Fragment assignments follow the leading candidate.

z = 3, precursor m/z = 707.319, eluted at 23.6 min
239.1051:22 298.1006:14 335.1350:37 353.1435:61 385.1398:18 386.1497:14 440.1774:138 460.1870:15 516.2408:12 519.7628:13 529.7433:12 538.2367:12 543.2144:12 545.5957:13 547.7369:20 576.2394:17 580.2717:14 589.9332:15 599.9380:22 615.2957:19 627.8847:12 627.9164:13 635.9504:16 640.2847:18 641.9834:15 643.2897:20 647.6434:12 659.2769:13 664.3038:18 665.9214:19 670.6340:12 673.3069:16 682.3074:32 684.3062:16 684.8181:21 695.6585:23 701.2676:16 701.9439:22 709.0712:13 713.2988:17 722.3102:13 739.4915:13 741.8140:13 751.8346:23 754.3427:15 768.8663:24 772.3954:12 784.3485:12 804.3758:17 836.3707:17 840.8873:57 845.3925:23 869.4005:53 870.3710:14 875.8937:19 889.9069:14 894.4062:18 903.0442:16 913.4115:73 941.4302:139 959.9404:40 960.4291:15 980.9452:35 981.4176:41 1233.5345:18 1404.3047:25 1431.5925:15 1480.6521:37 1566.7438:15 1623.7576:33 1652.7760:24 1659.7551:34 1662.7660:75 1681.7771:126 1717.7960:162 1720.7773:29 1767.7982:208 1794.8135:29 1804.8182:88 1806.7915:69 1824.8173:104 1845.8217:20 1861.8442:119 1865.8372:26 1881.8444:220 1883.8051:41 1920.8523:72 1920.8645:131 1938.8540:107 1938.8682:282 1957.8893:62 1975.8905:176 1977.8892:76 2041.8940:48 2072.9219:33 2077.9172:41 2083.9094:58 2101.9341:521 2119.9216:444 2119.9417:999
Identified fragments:
y2	239.1051
y4	353.1435
y5	440.1774
y7	640.2847
y9	754.3427
y20	1717.7960
y21	1804.8182
y22	1861.8442
y23++	959.9404
y24	1975.8905
b7	460.1870
b9	673.3069
b10	836.3707
b14++	547.7369
b15++	576.2394
b19	1480.6521
b20++	784.3485
b21++	840.8873
b22	1767.7982
b23	1824.8173
b24	1881.8444
b24++	941.4302
b25	1938.8682
y4-H2O	335.1350
y21-NH3++	894.4062
y24-H2O	1957.8893
b6-H2O	385.1398
b21-H2O	1662.7660
b22-NH3++	875.8937
b23-H2O	1806.7915
b25-H2O	1920.8523
parent	2119.9417
ID: GSGGGSGGRYGSGGGSKGGSISGGGY
How sure: very strong, 99%
Monoisotopic mass: 2118.9315 Da
From protein: Keratin, type II cytoskeletal 2 epidermal (KRT2, P35908)
Position in protein: 564-589
Measured neutral mass: 2118.935 Da

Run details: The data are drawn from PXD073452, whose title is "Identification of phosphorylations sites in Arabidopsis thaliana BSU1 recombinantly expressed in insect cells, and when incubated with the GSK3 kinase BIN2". The sample was prepared from Arabidopsis thaliana. Proteolysis: chymotrypsin.